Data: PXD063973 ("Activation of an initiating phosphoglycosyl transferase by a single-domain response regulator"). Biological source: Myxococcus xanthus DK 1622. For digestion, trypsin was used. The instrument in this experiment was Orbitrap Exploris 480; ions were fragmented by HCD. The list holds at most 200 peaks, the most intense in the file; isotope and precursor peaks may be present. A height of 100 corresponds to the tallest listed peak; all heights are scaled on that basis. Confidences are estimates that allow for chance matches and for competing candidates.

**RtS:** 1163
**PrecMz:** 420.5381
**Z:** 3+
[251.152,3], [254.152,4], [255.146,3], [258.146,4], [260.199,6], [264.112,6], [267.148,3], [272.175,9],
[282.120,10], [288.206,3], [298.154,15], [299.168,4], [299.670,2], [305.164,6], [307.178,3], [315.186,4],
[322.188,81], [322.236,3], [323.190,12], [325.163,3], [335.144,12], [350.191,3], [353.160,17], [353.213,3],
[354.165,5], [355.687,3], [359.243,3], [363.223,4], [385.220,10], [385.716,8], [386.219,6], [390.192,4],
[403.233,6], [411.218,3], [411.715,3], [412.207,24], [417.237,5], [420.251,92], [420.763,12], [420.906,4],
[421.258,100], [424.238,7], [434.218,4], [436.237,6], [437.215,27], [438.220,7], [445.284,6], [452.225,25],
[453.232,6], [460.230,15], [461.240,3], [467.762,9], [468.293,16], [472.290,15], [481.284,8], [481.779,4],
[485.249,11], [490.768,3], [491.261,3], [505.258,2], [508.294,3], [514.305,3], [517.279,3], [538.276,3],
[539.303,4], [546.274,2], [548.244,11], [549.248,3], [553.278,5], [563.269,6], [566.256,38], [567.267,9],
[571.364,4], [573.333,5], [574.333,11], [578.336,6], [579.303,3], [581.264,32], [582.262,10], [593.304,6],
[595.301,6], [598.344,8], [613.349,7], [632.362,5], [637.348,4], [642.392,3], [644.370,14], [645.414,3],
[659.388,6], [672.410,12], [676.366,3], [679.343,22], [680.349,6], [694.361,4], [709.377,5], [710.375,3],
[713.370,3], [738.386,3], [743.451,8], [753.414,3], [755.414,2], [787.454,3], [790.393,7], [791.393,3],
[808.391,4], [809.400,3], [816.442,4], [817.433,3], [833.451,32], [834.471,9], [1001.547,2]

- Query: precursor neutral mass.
  It is 1258.592 Da, since (m/z − 1.00728) × 3 gives that value.

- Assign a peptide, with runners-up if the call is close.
  GHSAVELEDFR [very strong]

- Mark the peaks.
  int SAV at 258.146, b3-H2O at 264.112, b3 at 282.120, y2-NH3 at 305.164, y2 at 322.188, y2 isotope at 323.190, a4 at 325.163, b4-H2O at 335.144, b4 at 353.160, b4 isotope at 354.165, b8^2 at 412.207, b5-H2O at 434.218, y3 at 437.215, y3 isotope at 438.220, b5 at 452.225, b5 isotope at 453.232, y4-H2O at 548.244, y4-H2O isotope at 549.248, y4 at 566.256, b6 at 581.264, b6 isotope at 582.262, y5 at 679.343, y5 isotope at 680.349, b7 at 694.361, y6 at 808.391, y6 isotope at 809.400